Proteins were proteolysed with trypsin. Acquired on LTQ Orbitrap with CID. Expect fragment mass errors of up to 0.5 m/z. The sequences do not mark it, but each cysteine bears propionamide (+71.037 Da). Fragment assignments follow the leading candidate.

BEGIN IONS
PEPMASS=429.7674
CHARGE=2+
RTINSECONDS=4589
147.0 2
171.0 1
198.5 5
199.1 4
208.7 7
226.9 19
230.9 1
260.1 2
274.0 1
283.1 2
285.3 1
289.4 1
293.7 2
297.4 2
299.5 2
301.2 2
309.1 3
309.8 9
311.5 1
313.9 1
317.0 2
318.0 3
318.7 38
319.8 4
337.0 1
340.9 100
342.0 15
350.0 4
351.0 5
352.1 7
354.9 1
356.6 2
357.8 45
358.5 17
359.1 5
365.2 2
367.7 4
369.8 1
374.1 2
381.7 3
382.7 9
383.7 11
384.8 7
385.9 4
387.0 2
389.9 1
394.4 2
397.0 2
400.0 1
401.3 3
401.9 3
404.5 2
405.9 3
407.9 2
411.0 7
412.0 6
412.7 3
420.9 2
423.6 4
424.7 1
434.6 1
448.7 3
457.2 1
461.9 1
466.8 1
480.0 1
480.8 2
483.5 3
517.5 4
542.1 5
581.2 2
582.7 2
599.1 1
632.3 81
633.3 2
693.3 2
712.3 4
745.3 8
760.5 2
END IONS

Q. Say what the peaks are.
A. 147.0 y1 +K, 632.3 y6, 745.3 y7 +L, 226.9 b2 +LL, 342.0 b3 +D, 542.1 b5 +SL, 712.3 b7 +GL, 411.0 b4-H2O, 633.3 y6 isotope

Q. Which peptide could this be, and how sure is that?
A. LLDSLGLK
Match confidence: good

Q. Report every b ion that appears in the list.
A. b2, b3, b5 and b7.

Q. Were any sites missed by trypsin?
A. None present.